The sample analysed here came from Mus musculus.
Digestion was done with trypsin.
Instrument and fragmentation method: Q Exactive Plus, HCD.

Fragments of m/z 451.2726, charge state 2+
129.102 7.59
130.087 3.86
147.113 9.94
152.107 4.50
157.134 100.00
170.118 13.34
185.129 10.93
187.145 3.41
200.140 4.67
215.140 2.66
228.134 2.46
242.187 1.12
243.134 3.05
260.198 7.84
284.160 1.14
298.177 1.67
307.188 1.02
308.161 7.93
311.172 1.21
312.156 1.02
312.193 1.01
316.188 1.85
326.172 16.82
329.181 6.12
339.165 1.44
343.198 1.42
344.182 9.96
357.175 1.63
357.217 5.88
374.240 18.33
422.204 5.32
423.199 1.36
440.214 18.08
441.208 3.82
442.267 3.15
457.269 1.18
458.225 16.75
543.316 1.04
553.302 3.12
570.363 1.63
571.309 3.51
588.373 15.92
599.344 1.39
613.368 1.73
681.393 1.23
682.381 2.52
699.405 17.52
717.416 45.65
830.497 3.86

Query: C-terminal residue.
Residue: lysine (K).

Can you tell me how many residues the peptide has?
Number of residues: 7.

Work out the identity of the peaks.
147.113 = y1 | 260.198 = y2 | 374.240 = y3 | 588.373 = y4 | 717.416 = y5 | 830.497 = y6 | 185.129 = b2 | 129.102 = y1-H2O | 130.087 = y1-NH3 | 242.187 = y2-H2O | 357.217 = y3-NH3 | 570.363 = y4-H2O | 699.405 = y5-H2O | 157.134 = a2 | 442.267 = p-H2O++ | 200.140 = int. NL-CO | 215.140 = int. IE-CO | 228.134 = int. NL | 243.134 = int. IE | 316.188 = int. EK[hydroxyisobutyryl]-CO | 326.172 = int. EK[hydroxyisobutyryl]-H2O | 329.181 = int. K[hydroxyisobutyryl]N | 344.182 = int. EK[hydroxyisobutyryl] | 440.214 = int. EK[hydroxyisobutyryl]N-H2O | 457.269 = int. IEK[hydroxyisobutyryl] | 458.225 = int. EK[hydroxyisobutyryl]N | 571.309 = int. IEK[hydroxyisobutyryl]N

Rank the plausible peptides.
AIEK[hydroxyisobutyryl]NLK (probable)

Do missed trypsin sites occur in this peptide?
Count: 0.

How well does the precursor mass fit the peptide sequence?
With a calculated m/z of 451.2713, the error comes to +2.9 ppm.

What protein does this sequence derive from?
Guanine nucleotide-binding protein G(o) subunit alpha (Gnao1, P18872), residues 18 to 24.

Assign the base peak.
For m/z 157.134, the assignment is a2: the first 2 residues (AI), charge 1+, minus CO.